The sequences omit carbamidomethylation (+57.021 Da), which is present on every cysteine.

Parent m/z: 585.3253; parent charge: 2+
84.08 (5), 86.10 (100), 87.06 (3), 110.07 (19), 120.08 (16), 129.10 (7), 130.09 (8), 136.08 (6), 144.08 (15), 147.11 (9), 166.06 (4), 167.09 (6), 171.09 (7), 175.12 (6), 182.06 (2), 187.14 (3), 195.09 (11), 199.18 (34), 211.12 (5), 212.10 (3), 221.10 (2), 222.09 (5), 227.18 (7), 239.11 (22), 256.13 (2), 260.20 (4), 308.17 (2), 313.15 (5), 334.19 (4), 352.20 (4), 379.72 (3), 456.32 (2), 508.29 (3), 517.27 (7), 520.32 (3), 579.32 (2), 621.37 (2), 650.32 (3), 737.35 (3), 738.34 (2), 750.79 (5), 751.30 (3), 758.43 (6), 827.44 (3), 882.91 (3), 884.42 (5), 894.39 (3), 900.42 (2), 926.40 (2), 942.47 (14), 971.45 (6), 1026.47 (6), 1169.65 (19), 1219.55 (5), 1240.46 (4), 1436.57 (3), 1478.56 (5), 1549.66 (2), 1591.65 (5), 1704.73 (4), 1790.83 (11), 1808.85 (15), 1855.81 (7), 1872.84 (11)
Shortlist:
  [Formyl]-NLGVHISFVR (prob. 0.70)
  anything else (prob. 0.30)
Assignments: 175.12 is y1, 508.29 is y4, 621.37 is y5, 758.43 is y6, 379.72 is y6++, 256.13 is b2, 313.15 is b3, 1169.65 is p, 86.10 is Imm-L/I, 87.06 is Imm-N, 110.07 is Imm-H, 120.08 is Imm-F

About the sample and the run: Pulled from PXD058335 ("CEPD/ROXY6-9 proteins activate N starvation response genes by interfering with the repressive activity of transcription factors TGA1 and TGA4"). Sampled organism(s): Arabidopsis thaliana. Experimental condition: strain: Col-0; material: root; treatment: biotin 150 µM, 1 h; extract: streptavidin pull-down of biotinylated proteins. The digestion used trypsin. Note that the instrument was Q Exactive HF. Peaks come from MaxQuant's processed lists, in which most multiply charged fragments are given as 1+.